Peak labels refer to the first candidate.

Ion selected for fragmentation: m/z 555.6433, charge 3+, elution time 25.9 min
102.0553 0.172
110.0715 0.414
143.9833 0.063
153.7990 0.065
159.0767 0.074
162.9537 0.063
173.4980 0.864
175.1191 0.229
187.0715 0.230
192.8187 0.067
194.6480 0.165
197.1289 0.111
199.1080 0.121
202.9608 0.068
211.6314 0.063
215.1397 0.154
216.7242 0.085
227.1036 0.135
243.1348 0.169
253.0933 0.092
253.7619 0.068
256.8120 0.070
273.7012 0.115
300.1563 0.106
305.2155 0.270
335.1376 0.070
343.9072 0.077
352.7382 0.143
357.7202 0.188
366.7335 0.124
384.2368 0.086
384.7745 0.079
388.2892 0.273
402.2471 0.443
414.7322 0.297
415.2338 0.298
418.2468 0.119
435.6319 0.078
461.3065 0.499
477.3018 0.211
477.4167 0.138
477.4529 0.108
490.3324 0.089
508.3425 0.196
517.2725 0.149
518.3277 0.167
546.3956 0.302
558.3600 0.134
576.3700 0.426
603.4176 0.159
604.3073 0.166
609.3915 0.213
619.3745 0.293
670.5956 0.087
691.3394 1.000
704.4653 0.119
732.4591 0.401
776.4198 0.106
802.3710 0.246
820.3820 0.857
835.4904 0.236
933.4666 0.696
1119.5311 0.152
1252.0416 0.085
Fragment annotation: y1 175.1191, y3 402.2471, y4 517.2725, y5 604.3073, y6 691.3394, y7 820.3820, y8 933.4666, y10 1119.5311, y11^2+ 776.4198, b2 546.3956, b2^2+ 273.7012, b3 603.4176, b4 732.4591, b4^2+ 366.7335, y3-H2O 384.2368, y7-H2O 802.3710, a4 704.4653, int GEL 300.1563, int K[TMTpro]GE 619.3745, E immonium 102.0553, tag ion 305.2155
Peptide candidates:
1) LK[TMTpro]GELESSDQVR	99%
Modifications: a TMTpro tag on K2; Calculated monoisotopic mass: 1663.9066 Da; Bond coverage: 10 of 11; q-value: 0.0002; Protein: Ribosome-binding protein 1 (Rrbp1, Q99PL5); Location: 1383-1394; Organism: Mus musculus

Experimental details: Biological source: Mus musculus. Digest: trypsin. Instrument = Orbitrap Fusion; fragmentation = HCD.